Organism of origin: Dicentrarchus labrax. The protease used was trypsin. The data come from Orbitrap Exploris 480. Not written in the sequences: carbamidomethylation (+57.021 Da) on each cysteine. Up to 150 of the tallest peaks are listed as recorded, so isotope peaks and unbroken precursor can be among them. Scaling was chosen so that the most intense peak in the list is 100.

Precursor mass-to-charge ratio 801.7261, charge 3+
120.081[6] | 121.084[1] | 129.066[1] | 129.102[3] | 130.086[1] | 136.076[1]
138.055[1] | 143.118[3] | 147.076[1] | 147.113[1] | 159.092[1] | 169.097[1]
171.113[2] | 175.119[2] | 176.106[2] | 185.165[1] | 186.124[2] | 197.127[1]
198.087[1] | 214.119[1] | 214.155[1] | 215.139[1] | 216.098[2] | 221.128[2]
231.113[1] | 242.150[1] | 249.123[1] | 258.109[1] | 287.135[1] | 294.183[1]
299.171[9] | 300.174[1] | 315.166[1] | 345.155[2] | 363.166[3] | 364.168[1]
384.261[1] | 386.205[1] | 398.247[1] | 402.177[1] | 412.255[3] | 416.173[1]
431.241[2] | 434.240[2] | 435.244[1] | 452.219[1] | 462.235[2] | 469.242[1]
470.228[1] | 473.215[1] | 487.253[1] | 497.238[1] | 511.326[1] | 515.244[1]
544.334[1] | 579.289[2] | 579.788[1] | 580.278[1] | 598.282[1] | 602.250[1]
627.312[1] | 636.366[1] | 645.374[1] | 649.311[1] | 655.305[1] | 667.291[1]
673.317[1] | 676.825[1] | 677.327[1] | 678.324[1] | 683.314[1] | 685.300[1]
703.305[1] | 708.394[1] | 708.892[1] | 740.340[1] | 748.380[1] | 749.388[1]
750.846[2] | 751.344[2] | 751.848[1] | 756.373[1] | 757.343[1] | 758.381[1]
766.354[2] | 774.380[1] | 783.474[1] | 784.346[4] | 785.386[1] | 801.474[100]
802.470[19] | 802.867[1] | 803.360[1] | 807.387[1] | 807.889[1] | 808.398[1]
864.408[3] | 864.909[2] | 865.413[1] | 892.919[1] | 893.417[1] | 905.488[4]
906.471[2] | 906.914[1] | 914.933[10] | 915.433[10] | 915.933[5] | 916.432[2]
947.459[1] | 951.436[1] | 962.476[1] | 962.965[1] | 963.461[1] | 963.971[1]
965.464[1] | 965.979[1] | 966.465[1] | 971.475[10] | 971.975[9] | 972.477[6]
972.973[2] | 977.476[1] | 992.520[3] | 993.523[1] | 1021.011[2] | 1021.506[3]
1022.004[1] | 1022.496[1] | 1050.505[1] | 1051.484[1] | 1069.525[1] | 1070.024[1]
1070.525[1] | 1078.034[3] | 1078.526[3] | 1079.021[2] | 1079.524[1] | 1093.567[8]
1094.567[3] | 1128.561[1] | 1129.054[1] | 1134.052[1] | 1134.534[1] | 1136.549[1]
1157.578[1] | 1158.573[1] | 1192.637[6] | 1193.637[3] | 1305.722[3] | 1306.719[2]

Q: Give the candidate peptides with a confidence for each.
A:
  FTNVITNINNDYQTETGRFR (confident, 99%)

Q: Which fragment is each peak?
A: y1 175.119, y9 1157.578, y9²⁺ 579.289, y12²⁺ 750.846, y13²⁺ 807.387, y14²⁺ 864.408, y15²⁺ 914.933, y16²⁺ 971.475, y17²⁺ 1021.011, y18²⁺ 1078.034, y19²⁺ 1128.561, b2 249.123, b3 363.166, b4 462.235, y6-NH3 748.380, y8-NH3 977.476, y16-H2O²⁺ 962.476, y16-NH3²⁺ 962.965, y18-NH3²⁺ 1069.525, b2-H2O 231.113, b3-H2O 345.155, a2 221.128, a4 434.240, int TNV 315.166, immonium F 120.081, immonium Y 136.076, immonium F M+1 121.084, b3 M+1 364.168, a4 M+1 435.244, y9²⁺ M+1 579.788, y6-NH3 M+1 749.388, y12²⁺ M+1 751.344, y12²⁺ M+2 751.848, y13²⁺ M+1 807.889, y13²⁺ M+2 808.398, y14²⁺ M+1 864.909, y14²⁺ M+2 865.413, y15²⁺ M+1 915.433, y15²⁺ M+2 915.933, y15²⁺ M+3 916.432, y16-NH3²⁺ M+1 963.461, y16-NH3²⁺ M+2 963.971, y16²⁺ M+1 971.975, y16²⁺ M+2 972.477, y16²⁺ M+3 972.973, y17²⁺ M+1 1021.506, y17²⁺ M+2 1022.004, y18-NH3²⁺ M+1 1070.024, y18-NH3²⁺ M+2 1070.525, y18²⁺ M+1 1078.526, y18²⁺ M+2 1079.021, y18²⁺ M+3 1079.524, y19²⁺ M+1 1129.054, y9 M+1 1158.573